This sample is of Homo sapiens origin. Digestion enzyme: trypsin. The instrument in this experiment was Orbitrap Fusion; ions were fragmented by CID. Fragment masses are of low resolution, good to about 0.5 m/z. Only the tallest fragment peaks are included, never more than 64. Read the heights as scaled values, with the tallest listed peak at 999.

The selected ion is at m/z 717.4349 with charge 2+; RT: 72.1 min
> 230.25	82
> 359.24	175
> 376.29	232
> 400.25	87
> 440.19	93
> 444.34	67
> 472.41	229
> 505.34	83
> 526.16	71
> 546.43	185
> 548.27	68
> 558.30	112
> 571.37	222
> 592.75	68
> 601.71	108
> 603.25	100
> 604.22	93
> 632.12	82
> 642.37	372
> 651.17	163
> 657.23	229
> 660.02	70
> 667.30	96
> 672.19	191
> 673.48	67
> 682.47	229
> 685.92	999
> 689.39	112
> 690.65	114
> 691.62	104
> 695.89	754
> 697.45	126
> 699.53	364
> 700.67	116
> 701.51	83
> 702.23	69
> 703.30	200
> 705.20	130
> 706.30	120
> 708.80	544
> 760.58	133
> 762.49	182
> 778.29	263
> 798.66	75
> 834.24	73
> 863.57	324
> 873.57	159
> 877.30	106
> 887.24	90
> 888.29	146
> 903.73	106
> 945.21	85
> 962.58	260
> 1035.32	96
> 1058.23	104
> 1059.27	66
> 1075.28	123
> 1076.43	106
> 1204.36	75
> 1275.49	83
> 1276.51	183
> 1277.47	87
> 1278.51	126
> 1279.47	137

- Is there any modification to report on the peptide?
  Yes, report a TMT 6/10/11-plex tag on the N-terminus and a TMT 6/10/11-plex tag on K9.

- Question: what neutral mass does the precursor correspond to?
  1432.855 Da, i.e. (m/z − 1.00728) × 2.

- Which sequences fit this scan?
  1. (tmt)-EIVTSEGLK(tmt), 99%

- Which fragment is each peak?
  708.80  prec-H2O++
863.57  y6
962.58  y7
376.29  y1
472.41  b2
571.37  b3
546.43  y3
762.49  y5
359.24  b1
444.34  a2

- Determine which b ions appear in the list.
  b1, b2 and b3.